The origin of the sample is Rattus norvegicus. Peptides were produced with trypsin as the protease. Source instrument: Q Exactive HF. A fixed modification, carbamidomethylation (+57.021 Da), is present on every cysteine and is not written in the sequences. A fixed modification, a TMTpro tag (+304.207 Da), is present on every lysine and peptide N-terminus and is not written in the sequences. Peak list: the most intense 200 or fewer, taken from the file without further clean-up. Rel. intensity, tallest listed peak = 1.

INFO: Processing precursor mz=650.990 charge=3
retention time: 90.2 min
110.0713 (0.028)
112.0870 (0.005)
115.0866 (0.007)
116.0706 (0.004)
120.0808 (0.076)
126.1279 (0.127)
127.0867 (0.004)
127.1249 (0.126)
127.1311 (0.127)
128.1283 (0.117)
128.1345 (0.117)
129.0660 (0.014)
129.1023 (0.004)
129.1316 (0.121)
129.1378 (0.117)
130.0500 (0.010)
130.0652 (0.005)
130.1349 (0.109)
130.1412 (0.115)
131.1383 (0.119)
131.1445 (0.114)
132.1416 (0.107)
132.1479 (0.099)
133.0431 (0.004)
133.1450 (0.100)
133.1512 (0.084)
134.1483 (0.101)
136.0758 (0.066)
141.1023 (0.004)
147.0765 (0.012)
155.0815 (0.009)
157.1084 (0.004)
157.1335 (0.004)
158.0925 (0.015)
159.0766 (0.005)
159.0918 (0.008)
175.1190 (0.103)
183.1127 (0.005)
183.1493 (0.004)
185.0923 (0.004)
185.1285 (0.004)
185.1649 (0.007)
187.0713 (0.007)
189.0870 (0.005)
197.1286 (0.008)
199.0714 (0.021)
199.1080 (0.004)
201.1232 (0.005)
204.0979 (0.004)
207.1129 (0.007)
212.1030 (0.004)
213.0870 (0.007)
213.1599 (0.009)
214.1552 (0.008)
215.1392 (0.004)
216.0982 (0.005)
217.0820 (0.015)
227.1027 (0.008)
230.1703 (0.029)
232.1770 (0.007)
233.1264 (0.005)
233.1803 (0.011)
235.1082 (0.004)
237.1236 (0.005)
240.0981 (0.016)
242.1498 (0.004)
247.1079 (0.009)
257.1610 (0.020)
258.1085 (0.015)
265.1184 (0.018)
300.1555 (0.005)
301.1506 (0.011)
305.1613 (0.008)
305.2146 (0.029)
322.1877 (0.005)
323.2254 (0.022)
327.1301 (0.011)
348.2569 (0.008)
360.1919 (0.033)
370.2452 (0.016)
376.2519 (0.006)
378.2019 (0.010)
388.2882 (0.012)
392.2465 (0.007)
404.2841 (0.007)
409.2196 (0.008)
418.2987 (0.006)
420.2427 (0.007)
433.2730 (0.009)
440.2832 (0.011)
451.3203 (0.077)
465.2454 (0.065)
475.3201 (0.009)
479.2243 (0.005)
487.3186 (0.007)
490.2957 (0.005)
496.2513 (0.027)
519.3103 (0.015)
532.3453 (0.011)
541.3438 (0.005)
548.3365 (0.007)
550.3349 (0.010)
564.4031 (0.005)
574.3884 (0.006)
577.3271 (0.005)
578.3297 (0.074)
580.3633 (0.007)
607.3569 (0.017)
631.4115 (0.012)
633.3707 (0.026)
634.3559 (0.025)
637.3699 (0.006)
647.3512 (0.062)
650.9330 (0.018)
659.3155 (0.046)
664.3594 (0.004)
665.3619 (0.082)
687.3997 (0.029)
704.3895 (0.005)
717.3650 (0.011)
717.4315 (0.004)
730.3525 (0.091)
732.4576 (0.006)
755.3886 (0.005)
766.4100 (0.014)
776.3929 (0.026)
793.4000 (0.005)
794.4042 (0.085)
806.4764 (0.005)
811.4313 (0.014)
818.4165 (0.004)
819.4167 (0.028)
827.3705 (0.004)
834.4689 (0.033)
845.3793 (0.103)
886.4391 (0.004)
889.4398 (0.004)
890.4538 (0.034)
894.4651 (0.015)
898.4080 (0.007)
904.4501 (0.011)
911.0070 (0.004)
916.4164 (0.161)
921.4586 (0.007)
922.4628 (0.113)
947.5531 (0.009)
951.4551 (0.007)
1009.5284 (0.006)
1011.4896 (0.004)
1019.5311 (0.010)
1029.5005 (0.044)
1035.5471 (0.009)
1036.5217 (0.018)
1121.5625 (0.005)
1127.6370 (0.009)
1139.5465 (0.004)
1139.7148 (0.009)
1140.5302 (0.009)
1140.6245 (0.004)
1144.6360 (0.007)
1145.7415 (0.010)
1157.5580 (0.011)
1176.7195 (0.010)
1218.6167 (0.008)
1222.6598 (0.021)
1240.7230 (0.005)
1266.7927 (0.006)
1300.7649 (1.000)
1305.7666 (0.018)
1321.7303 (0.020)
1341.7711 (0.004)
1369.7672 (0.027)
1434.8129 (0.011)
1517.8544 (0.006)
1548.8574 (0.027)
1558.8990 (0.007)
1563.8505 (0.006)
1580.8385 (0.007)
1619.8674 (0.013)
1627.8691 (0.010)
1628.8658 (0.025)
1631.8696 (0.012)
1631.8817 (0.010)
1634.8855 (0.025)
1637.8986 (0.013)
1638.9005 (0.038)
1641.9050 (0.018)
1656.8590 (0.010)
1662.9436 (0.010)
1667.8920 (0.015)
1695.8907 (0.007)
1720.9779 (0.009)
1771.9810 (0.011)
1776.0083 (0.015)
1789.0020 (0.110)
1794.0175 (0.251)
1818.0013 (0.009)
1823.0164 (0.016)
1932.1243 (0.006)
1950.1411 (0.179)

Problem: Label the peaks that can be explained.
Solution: 175.1190: y1, 322.1877: y2, 409.2196: y3, 496.2513: y4, 659.3155: y5, 730.3525: y6, 845.3793: y7, 916.4164: y8, 1029.5005: y9, 1157.5580: y10, 465.2454: b1, 578.3297: b2, 665.3619: b3, 794.4042: b4, 922.4628: b5, 1035.5471: b6, 157.1084: y1-H2O, 158.0925: y1-NH3, 305.1613: y2-NH3, 479.2243: y4-NH3, 827.3705: y7-H2O, 898.4080: y8-H2O, 1011.4896: y9-H2O, 1139.5465: y10-H2O, 1140.5302: y10-NH3, 647.3512: b3-H2O, 776.3929: b4-H2O, 904.4501: b5-H2O, 550.3349: a2, 637.3699: a3, 766.4100: a4, 894.4651: a5, 258.1085: internal ADA, 300.1555: internal IAD, 112.0870: imm R-NH3, 120.0808: imm F, 133.0431: imm C(cam), 136.0758: imm Y, 305.2146: tag ion, 126.1279: reporter ion, 127.1249: reporter ion, 127.1311: reporter ion, 128.1283: reporter ion, 128.1345: reporter ion, 129.1316: reporter ion, 129.1378: reporter ion, 130.1349: reporter ion, 130.1412: reporter ion, 131.1383: reporter ion, 131.1445: reporter ion, 132.1416: reporter ion, 132.1479: reporter ion, 133.1450: reporter ion, 133.1512: reporter ion, 134.1483: reporter ion

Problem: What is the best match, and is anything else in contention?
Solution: CLSEQIADAYSSFR
Certainty: confident, 99%
Runners-up: none found

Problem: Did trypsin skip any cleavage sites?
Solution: No missed sites.

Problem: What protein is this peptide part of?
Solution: Torsin-1A-interacting protein 1 (Tor1aip1, Q5PQX1), residues 424 to 437.